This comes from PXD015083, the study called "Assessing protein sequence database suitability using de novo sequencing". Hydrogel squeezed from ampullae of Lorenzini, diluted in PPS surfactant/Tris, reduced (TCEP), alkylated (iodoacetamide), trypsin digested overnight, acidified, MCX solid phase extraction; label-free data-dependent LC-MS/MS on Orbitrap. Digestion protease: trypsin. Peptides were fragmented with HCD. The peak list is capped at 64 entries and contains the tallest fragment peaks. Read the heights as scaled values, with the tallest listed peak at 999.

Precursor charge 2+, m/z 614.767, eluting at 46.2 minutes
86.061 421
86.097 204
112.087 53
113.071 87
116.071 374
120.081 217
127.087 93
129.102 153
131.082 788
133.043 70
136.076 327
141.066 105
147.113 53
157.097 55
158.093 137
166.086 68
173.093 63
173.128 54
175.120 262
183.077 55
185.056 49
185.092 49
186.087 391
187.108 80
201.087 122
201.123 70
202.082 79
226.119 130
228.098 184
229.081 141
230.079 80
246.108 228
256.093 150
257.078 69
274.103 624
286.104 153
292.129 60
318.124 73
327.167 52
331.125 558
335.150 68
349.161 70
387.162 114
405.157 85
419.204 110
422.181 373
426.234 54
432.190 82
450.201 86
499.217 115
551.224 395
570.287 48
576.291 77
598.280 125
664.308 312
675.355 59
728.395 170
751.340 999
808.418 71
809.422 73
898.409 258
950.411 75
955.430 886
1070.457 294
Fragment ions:
- 175.120: y1 +R
- 335.150: y2 +C[Carbamidomethyl]
- 551.224: y4 +DT
- 664.308: y5 +L
- 751.340: y6 +S
- 898.409: y7 +F
- 955.430: y8 +G
- 1070.457: y9 +D
- 274.103: b2 +[Carbamidomethyl]-TD
- 331.125: b3 +G
- 158.093: y1-NH3
- 318.124: y2-NH3
- 256.093: b2-H2O
- 131.082: a1
- 246.108: a2
- 173.128: int(SL-CO)
- 201.123: int(SL)
- 292.129: int(GFS)
- 86.097: imm L/I
- 112.087: imm R-NH3
- 120.081: imm F
- 133.043: imm C(cam)
Putative peptide: [Carbamidomethyl]-TDGFSLDTC[Carbamidomethyl]R (good)
Modified residues: carbamidomethylation on the N-terminus and carbamidomethylation on C9 | Intensity explained: 56%